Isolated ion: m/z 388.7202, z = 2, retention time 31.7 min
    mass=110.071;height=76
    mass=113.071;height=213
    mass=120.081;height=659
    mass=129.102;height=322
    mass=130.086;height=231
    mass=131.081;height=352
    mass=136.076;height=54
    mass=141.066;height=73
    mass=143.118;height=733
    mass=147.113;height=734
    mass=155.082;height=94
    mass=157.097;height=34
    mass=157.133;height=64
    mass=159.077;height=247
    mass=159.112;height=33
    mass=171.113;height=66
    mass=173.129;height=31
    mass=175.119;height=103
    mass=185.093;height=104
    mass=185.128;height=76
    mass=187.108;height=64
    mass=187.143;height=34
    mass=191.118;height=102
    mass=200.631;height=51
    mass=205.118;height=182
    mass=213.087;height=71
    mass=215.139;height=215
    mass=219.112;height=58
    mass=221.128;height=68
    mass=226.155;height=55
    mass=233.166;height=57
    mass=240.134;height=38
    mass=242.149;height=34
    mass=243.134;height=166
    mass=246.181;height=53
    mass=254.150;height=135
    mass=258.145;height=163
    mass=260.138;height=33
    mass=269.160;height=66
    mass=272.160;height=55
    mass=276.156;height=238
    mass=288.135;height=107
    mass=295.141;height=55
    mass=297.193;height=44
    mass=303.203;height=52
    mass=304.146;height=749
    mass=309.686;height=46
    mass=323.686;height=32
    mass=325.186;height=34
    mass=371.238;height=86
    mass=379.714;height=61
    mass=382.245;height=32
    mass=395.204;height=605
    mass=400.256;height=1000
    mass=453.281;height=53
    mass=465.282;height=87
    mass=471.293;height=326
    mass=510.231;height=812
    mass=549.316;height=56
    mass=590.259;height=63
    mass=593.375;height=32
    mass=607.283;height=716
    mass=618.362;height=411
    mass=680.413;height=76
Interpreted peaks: y4 (400.256); y1 (147.113); immonium F (120.081); y6 (618.362); a2 (131.081); y5 (471.293); y1-H2O (129.102); b2 (159.077); y1-NH3 (130.086); PGV internal (254.150); b3-H2O (288.135); b2-H2O (141.066); parent-H2O++ (379.714); y2 (246.181); y3 (303.203); y4++ (200.631); y6++ (309.686); APGV internal (325.186); y4-H2O (382.245)
Leading candidate: GTFAPGVK (confidence 99%)
Calculated monoisotopic mass: 775.4228 Da | Mass error: +3.9 ppm | Intensity explained: 42% | From protein: Apolipoprotein Bb, tandem duplicate 1 isoform X1 (apobb.1, A0A8M2B7H0) | Protein positions: 823-830 | Protein's organism: Danio rerio | Termini: one end was not made by the enzyme | Order not fixed by the main ion series: G1-T2

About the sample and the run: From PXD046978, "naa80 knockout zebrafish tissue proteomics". The sample was sourced from Danio rerio. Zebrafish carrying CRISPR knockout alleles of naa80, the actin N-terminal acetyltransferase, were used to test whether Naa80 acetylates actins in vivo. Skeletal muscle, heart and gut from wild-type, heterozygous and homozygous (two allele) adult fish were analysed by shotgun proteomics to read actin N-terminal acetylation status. Sample conditions: material: gut; genotype: wild type. Digested with trypsin. Which instrument and fragmentation? Orbitrap Exploris 480 and HCD.